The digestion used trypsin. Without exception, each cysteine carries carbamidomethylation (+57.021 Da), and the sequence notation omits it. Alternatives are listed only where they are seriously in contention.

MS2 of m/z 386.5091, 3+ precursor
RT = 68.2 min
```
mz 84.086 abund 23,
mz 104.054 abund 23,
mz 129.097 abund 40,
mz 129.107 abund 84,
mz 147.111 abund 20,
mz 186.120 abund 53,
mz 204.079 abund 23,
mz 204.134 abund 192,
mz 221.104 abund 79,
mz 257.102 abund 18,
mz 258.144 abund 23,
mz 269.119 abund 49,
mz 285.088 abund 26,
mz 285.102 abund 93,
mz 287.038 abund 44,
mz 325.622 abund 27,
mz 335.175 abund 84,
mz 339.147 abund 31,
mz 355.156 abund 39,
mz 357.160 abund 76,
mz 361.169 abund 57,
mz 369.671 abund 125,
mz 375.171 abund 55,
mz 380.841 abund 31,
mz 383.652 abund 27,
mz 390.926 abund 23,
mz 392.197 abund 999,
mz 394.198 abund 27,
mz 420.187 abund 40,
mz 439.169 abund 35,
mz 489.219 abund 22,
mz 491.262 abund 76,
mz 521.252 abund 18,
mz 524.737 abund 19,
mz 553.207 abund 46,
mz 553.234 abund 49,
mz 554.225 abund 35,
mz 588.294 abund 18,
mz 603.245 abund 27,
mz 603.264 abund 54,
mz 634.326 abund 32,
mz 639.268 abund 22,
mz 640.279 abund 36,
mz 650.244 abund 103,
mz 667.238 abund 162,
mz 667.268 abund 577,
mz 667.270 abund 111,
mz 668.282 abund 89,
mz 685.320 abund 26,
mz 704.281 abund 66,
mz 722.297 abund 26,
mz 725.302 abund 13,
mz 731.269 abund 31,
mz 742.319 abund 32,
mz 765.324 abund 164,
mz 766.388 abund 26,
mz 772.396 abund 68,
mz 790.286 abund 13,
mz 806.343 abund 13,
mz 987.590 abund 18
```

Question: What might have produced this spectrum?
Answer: M[+15.9949]HPGNNVGMGK
Chance of being right: 99%

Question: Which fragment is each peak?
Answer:
104.054 Imm-M
147.111 y(1)
204.134 y(2)
221.104 b(2)-CH4SO
257.102 a(2)
285.102 b(2)
325.622 b(6)-NH3++
335.175 y(3)
375.171 y(4)-NH3
380.841 p-NH3+++
392.197 y(4)
439.169 b(4)
489.219 b(5)-CH4SO
491.262 y(5)
603.264 b(6)-CH4SO
639.268 a(6)
650.244 b(6)-NH3
667.268 b(6)

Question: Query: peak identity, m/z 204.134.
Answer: m/z 204.134 is identified as y(2), representing the last 2 residues (GK), charge 1+.

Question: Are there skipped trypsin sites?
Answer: It has none.

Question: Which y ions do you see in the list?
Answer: y1, y2, y3, y4 and y5.